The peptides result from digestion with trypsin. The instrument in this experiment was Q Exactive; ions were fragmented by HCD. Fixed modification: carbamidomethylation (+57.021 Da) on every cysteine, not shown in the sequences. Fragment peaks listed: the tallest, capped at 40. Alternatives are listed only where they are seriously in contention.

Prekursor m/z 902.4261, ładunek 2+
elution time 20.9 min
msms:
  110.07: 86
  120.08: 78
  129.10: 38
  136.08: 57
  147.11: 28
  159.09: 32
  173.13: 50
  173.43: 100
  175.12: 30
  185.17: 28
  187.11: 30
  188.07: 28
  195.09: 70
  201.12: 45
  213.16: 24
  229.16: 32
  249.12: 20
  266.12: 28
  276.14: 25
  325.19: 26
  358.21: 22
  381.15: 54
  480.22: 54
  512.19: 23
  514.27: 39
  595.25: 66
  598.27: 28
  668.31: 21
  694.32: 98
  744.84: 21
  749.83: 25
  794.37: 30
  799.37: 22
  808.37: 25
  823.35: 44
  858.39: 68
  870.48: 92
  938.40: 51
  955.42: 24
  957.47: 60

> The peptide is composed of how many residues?
17 residues in total.

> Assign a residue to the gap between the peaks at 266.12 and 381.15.
gap=115.03; residue=aspartate (D); residue mass=115.03

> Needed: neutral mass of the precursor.
1802.838 Da = 2 × (m/z − 1.00728).

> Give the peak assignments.
195.09: b2 +HG, 266.12: b3 +A, 381.15: b4 +D, 480.22: b5 +V, 595.25: b6 +D, 694.32: b7 +V, 938.40: b9 +ED, 598.27: b11^2+ +KE, 808.37: b15^2+, 749.83: b14-18^2+, 799.37: b15-18^2+, 173.13: int. TV-28, 185.17: int. VL-28, 201.12: int. TV, 213.16: int. VL, 110.07: H immonium, 136.08: Y immonium

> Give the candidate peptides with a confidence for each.
* HGADVDVEDKEGYTVLG (confident)

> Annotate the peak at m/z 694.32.
Assignment for m/z 694.32: b7, i.e. the first 7 residues (HGADVDV), charge 1+.

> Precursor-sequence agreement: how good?
The mass error is +3.0 ppm, as the calculated m/z is 902.4234.

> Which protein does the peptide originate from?
Putative ankyrin (At2g03430, Q9ZQ79), residues 211 to 227.

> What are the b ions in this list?
b2, b3, b4, b5, b6, b7, b9, b11 and b15.